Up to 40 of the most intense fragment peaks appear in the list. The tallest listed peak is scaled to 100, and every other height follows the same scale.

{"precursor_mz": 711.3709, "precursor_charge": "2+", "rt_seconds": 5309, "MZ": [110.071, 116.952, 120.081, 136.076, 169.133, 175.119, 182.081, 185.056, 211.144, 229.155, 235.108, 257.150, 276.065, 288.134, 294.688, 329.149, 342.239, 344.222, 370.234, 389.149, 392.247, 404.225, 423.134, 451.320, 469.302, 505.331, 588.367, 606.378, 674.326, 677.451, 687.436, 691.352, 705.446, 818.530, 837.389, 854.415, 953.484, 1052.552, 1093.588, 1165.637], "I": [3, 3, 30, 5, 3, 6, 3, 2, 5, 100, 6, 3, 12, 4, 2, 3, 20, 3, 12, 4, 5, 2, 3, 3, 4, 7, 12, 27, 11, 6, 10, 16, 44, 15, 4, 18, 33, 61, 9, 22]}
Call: [TMTpro]-SITVIC[Carbamidomethyl]DFY - high
Mods: a TMTpro tag on the N-terminus and carbamidomethylation on C6
Elemental formula: C59[13C]7H101N11[15N]2O19S
Calculated monoisotopic mass: 1420.7233 Da
Matched intensity: 34%
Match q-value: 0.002
Termini: one end was not made by the enzyme
Stretches of unproven order: C6-D7
Ion assignments:
m/z 182.081: y1
m/z 329.149: y2
m/z 392.247: b1
m/z 505.331: b2
m/z 606.378: b3
m/z 705.446: b4
m/z 818.530: b5
m/z 1093.588: b7
m/z 588.367: b3-H2O
m/z 687.436: b4-H2O
m/z 677.451: a4
m/z 389.149: int(IC[Carbamidomethyl]D)
m/z 423.134: int(C[Carbamidomethyl]DF)
m/z 120.081: imm. F
m/z 136.076: imm. Y

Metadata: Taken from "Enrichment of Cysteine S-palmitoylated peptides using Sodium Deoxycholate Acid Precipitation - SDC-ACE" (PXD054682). The study covers Acyrthosiphon pisum and Mus musculus. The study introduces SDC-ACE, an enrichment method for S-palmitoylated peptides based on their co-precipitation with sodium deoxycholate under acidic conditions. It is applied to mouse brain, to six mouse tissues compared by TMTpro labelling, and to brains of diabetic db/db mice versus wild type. The proteins had been digested by trypsin. Precursor fragmentation: HCD.